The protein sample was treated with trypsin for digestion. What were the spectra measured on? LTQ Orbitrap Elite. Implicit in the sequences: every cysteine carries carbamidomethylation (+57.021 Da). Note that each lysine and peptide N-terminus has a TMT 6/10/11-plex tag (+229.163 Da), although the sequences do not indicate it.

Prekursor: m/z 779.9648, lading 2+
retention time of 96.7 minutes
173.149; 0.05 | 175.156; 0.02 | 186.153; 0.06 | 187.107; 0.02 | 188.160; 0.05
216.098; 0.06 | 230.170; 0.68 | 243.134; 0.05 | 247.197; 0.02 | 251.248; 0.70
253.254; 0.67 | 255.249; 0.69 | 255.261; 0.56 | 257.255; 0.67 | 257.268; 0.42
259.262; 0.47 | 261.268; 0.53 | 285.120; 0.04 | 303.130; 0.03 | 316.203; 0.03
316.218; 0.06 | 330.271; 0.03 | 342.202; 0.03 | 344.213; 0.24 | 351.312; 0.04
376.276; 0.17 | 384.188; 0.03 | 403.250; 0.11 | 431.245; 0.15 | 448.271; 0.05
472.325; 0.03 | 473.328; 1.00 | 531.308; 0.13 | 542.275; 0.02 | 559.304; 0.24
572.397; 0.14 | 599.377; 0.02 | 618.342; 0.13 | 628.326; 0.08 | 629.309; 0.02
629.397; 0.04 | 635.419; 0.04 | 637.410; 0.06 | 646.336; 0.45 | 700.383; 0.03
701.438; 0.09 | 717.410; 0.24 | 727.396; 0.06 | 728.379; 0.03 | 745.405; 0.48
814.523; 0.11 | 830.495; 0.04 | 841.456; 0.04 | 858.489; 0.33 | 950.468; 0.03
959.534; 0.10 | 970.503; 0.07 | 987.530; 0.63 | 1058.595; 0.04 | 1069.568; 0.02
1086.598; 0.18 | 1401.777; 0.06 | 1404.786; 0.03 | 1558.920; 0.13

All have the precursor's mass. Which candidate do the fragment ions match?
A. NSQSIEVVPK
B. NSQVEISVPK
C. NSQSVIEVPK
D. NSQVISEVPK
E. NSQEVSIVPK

Select C (NSQSVIEVPK).

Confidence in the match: 99%
Explained peaks:
187.107	int SV
216.098	int SQ
230.170	intact tag
243.134	int IE
285.120	int SQS-H2O
303.130	int SQS
316.218	a1
342.202	int VIE
344.213	b1
376.276	y1
403.250	a2
431.245	b2
473.328	y2
531.308	a3
542.275	b3-NH3
559.304	b3
572.397	y3
618.342	a4
628.326	b4-H2O
629.309	b4-NH3
646.336	b4
701.438	y4
717.410	a5
727.396	b5-H2O
728.379	b5-NH3
745.405	b5
814.523	y5
830.495	a6
841.456	b6-NH3
858.489	b6
959.534	a7
970.503	b7-NH3
987.530	b7
1069.568	b8-NH3
1086.598	b8
1558.920	precursor